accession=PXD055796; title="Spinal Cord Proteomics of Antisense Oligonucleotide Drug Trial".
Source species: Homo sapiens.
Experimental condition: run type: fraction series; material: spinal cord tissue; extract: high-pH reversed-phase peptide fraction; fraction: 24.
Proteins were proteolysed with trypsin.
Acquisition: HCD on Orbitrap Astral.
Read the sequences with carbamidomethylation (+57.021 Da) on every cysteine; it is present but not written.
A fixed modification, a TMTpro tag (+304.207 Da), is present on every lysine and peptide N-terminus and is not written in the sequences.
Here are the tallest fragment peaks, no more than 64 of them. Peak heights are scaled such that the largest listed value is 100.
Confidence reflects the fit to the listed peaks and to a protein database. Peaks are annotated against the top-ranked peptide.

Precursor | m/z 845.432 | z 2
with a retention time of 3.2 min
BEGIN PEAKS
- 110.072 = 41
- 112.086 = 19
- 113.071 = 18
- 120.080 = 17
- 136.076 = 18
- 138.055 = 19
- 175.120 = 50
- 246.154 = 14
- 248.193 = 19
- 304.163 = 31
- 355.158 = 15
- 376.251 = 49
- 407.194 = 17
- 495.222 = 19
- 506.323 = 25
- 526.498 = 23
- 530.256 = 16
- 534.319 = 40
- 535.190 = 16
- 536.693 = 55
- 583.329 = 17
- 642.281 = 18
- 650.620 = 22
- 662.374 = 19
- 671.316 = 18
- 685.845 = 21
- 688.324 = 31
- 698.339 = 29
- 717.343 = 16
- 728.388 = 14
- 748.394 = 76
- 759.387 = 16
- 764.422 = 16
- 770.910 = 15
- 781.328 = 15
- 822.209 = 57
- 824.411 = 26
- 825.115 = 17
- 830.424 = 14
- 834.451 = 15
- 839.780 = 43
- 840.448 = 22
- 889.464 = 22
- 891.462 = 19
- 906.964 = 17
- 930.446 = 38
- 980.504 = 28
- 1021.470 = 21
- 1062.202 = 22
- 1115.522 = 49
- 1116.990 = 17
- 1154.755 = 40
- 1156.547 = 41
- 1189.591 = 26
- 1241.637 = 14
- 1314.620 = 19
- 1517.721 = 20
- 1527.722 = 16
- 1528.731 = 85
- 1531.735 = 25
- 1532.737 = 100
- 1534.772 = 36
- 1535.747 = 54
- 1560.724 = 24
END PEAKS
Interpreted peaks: 175.120 [y1], 304.163 [y2], 530.256 [y4], 688.324 [y6], 930.446 [y8], 1156.547 [y10], 1314.620 [y12], 376.251 [b1], 534.319 [b3], 889.464 [b6], 506.323 [a3], 112.086 [imm. R-NH3]
Possible identities:
1) AASPEELASPEER [99%]
Elemental formula: C65[13C]7H117N17[15N]2O27; Calculated monoisotopic mass: 1688.8542 Da; Share of listed intensity explained: 21%; Bond coverage: 8 of 12; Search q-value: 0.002; Specificity: one end was not made by the enzyme; Order not shown by the fragments: A2-S3, P4-E5, A8-S9, P10-E11